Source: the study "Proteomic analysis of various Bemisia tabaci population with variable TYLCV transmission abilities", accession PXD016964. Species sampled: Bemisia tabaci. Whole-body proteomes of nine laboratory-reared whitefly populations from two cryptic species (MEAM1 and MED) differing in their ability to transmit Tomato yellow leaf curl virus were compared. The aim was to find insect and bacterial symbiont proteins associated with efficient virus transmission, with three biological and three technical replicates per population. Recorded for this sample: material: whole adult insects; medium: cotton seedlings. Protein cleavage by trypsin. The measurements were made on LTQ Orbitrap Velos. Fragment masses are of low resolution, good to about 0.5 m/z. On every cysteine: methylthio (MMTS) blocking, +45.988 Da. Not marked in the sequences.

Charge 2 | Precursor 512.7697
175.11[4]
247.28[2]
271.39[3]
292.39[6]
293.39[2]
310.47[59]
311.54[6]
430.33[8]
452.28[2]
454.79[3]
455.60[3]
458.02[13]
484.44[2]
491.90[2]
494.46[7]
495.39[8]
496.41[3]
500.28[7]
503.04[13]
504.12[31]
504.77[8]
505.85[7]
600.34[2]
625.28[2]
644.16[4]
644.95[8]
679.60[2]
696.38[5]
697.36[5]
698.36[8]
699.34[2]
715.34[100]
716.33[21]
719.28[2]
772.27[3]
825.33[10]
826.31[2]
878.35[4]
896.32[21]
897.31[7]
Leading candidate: KAEATVDYK
Reliability: firm
Elemental formula: C45H73N11O16 | Calculated monoisotopic mass: 1023.5237 Da | Matched intensity: 67% | Bond coverage: 6 of 8 | Species: Bemisia tabaci
Peak identities: 715.34 (b7) | 310.47 (y2) | 504.12 (prec-H2O^2+) | 716.33 (b7 13C) | 896.32 (y8) | 825.33 (y7) | 698.36 (b7-NH3) | 897.31 (y8 13C) | 697.36 (b7-H2O) | 696.38 (y6) | 625.28 (y5) | 826.31 (y7 13C) | 600.34 (b6) | 699.34 (b7-NH3 13C)